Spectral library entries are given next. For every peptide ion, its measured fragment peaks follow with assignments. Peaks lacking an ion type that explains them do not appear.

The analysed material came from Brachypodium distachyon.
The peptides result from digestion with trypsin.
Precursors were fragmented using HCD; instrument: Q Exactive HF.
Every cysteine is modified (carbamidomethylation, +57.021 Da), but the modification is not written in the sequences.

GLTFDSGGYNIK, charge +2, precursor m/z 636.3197
[120.081,390] [imm. F]
[129.102,276] [y1-18]
[130.086,122] [y1-17]
[136.076,156] [imm. Y]
[143.118,999] [a2]
[147.113,277] [y1]
[171.113,707] [b2]
[215.139,133] [int(LT)]
[221.128,869] [int(TF-28)]
[231.113,67] [int(TF-18)]
[249.123,193] [int(TF)]
[254.150,383] [b3-18]
[260.196,101] [y2]
[263.102,77] [int(FD)]
[272.160,416] [b3]
[357.212,76] [y3-17]
[364.150,135] [int(TFD)]
[594.323,72] [y5]
[651.345,287] [y6]
[738.378,591] [y7]
[835.397,65] [y8-18]
[853.405,881] [y8]
[1000.471,325] [y9]
[1101.528,190] [y10]
Reliability: 99%

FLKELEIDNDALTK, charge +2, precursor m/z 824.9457
[120.081,191] [imm. F]
[129.102,999] [y1-18]
[130.087,66] [y1-17]
[147.113,140] [y1]
[230.150,56] [y2-18]
[233.165,275] [a2]
[240.135,83] [int(KE-18)]
[242.186,55] [int(LK)]
[243.134,47] [int(EL)]
[248.160,217] [y2]
[258.144,42] [int(KE)]
[261.160,101] [b2]
[353.219,31] [int(LKE-18)]
[361.245,68] [y3]
[371.229,48] [int(LKE)]
[389.255,58] [b3]
[432.282,125] [y4]
[500.283,109] [b4-18]
[518.298,219] [b4]
[631.383,101] [b5]
[661.351,102] [y6]
[694.867,170] [y12^2]
[760.418,52] [b6]
[776.377,128] [y7]
[873.501,31] [b7]
[889.463,169] [y8]
[1018.506,184] [y9]
[1131.590,237] [y10]
[1260.635,201] [y11]
[1388.736,64] [y12]
Reliability: 99%

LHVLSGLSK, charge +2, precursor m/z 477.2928
[110.072,549] [imm. H]
[129.102,999] [y1-18]
[130.087,162] [y1-17]
[147.113,244] [y1]
[223.156,113] [a2]
[234.146,97] [y2]
[251.150,473] [b2]
[350.217,101] [b3]
[420.751,107] [y8^2]
[604.366,154] [y6]
[703.437,209] [y7]
Reliability: 99%

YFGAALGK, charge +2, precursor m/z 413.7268
[120.081,335] [imm. F]
[129.102,177] [y1-18]
[130.086,41] [y1-17]
[136.076,999] [imm. Y]
[143.118,33] [int(LG-28)]
[147.113,61] [y1]
[157.134,26] [int(AL-28)]
[171.113,38] [int(LG)]
[185.129,20] [int(AL)]
[186.123,33] [y2-18]
[200.103,109] [int(GAA)]
[204.134,152] [y2]
[276.133,28] [int(FGA)]
[283.144,252] [a2]
[311.140,24] [b2]
[313.187,24] [int(GAAL)]
[317.218,94] [y3]
[347.172,28] [int(FGAA)]
[388.257,41] [y4]
[516.314,215] [y6]
[663.383,86] [y7]
Reliability: 99%

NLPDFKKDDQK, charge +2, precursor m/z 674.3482
[129.102,469] [y1-18]
[130.086,58] [y1-17]
[147.113,112] [y1]
[200.139,999] [a2]
[213.087,109] [int(PD)]
[228.134,183] [b2]
[257.160,102] [y2-18]
[258.145,172] [y2-17]
[275.171,153] [y2]
[360.156,58] [int(PDF)]
[390.196,48] [y3]
[454.747,50] [y7^2]
[488.253,64] [int(PDFK)]
[505.225,56] [y4]
[551.780,95] [y9-18^2]
[560.786,513] [y9^2]
[617.332,41] [y10^2]
[633.319,81] [y5]
[665.830,50] [parent-17^2]
[731.377,42] [int(PDFKKD)]
[908.486,95] [y7]
[1073.525,63] [b9]
[1120.564,411] [y9]
Reliability: 99%